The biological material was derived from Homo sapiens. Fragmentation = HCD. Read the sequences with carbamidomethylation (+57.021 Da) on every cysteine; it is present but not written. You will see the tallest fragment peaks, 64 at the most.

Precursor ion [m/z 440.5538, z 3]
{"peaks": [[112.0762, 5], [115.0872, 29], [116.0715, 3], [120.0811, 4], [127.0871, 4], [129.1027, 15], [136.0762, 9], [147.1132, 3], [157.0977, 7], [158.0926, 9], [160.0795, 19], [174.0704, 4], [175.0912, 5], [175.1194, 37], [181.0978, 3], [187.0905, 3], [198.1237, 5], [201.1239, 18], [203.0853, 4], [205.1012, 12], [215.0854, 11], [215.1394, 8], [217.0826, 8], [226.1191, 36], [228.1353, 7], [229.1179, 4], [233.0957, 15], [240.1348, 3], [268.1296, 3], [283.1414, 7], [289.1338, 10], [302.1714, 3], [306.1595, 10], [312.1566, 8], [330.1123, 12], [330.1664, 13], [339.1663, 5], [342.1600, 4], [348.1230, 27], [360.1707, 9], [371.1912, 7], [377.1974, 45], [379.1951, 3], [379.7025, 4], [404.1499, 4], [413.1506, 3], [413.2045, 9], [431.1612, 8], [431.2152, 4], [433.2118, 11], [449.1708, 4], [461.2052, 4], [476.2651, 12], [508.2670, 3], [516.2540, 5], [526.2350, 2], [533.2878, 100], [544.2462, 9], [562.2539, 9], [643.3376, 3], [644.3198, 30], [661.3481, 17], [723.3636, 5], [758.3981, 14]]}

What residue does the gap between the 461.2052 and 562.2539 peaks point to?
The residue mass of threonine (T) is 101.0477, which matches the gap of 101.0487.

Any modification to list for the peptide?
No modification to report.

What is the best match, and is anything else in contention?
1) MTDITPQGVAMR - very high

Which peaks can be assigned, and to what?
{"175.1194": "y1", "306.1595": "y2", "377.1974": "y3", "476.2651": "y4", "533.2878": "y5", "661.3481": "y6", "758.3981": "y7", "379.7025": "y7^2", "233.0957": "b2", "348.1230": "b3", "461.2052": "b4", "562.2539": "b5", "158.0926": "y1-NH3", "289.1338": "y2-NH3", "360.1707": "y3-NH3", "644.3198": "y6-NH3", "371.1912": "y7-NH3^2", "215.0854": "b2-H2O", "330.1123": "b3-H2O", "544.2462": "b5-H2O", "205.1012": "a2", "433.2118": "a4", "129.1027": "internal GV-CO", "157.0977": "internal GV", "175.0912": "internal AM-CO", "198.1237": "internal PQ-CO", "201.1239": "internal DI-CO", "203.0853": "internal AM", "215.1394": "internal IT", "217.0826": "internal TD", "226.1191": "internal PQ", "228.1353": "internal GVA", "229.1179": "internal DI", "283.1414": "internal PQG", "312.1566": "internal TDI-H2O", "330.1664": "internal TDI", "431.2152": "internal TDIT"}

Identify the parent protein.
Na(+)/H(+) exchange regulatory cofactor NHE-RF3 (PDZK1, Q5T2W1), residues 160 to 171; the same sequence is also encoded elsewhere (other genes: 1).

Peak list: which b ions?
b2, b3, b4 and b5.

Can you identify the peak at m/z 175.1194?
m/z 175.1194 is due to y1, that is, the last residue (R), charge 1+.

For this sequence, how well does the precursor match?
Calculated m/z 440.5531 implies an error of +1.7 ppm.